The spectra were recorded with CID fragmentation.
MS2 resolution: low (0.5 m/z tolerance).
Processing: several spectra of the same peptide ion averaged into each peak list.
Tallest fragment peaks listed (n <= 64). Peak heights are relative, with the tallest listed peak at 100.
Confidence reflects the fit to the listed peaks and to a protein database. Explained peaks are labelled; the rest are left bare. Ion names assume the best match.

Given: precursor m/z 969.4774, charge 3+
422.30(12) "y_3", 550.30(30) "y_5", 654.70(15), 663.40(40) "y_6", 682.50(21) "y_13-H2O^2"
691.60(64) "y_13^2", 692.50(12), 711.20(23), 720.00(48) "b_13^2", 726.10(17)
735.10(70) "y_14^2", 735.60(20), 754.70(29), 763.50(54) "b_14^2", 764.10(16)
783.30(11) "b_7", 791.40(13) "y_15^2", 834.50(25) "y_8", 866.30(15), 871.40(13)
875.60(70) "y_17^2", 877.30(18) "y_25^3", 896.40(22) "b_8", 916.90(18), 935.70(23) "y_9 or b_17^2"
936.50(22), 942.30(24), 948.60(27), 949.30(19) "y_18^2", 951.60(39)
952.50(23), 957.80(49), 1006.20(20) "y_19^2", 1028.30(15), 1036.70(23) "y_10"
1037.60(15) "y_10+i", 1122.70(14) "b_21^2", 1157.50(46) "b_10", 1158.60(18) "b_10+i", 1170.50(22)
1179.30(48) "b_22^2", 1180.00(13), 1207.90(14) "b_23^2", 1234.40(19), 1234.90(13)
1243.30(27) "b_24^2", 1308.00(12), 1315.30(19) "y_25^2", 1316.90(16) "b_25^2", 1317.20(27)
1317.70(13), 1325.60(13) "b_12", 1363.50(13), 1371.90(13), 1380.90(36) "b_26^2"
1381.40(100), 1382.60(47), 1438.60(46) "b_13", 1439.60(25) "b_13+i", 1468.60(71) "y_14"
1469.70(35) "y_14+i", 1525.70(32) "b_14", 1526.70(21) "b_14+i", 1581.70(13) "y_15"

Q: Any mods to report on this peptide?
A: Yes. What should be reported: oxidation on M10 and oxidation on M17.

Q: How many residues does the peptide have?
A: It has 27 residues.

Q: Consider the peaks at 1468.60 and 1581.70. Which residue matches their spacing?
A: Gap of 113.10 observed, consistent with residue mass 113.08 for leucine or isoleucine (L/I).

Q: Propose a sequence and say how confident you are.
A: NYPAHTVINM(+15.99)PALSPTM(+15.99)TTGNIGAFQK
Certainty: 0.99

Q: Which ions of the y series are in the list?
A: y3, y5, y6, y8, y10, y13, y14, y15, y17, y18, y19 and y25.

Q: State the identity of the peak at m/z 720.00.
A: The peak at m/z 720.00 belongs to b_13^2, i.e. the first 13 residues (NYPAHTVINMPAL), charge 2+.